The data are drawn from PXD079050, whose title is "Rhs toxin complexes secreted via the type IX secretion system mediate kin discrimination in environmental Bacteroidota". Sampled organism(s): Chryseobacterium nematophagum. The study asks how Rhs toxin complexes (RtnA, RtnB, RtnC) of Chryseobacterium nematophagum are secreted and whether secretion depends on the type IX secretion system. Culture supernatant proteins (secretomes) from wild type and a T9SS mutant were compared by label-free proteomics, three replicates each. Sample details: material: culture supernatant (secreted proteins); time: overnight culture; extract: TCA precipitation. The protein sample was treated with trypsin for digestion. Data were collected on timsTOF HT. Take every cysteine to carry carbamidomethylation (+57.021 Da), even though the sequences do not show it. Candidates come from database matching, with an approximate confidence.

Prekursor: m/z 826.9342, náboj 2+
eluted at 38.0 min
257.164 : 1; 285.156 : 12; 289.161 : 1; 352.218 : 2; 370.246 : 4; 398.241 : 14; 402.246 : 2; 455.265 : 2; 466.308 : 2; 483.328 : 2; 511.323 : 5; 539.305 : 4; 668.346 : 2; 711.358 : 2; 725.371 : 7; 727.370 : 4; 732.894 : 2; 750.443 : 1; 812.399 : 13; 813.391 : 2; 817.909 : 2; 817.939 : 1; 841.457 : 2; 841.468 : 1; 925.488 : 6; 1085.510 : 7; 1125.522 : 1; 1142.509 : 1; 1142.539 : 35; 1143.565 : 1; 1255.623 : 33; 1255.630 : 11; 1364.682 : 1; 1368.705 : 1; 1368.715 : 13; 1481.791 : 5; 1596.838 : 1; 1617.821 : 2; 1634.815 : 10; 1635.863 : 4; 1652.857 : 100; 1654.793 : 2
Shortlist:
- GNLIIGCLSGEHINR 99%
Modified residues: only the fixed ones | Elemental formula: C69H117N23O22S | Precursor error: +4.5 ppm | Explained intensity: 80% | Precursor neutral mass: 1651.854 Da | Order not fixed by the main ion series: G1-N2, N14-R15
Peak identities: 289.161 y2+, 402.246 y3+, 539.305 y4+, 668.346 y5+, 725.371 y6+, 812.399 y7+, 925.488 y8+, 1085.510 y9+, 1142.539 y10+, 1255.623 y11+, 1368.705 y12+, 1481.791 y13+, 285.156 b3+, 398.241 b4+, 511.323 b5+, 841.457 b8+, 1364.682 b13+, 1125.522 y10-NH3+, 732.894 y13-NH3++, 711.358 b7-NH3+, 257.164 a3+, 370.246 a4+, 483.328 a5+, 1652.857 prec+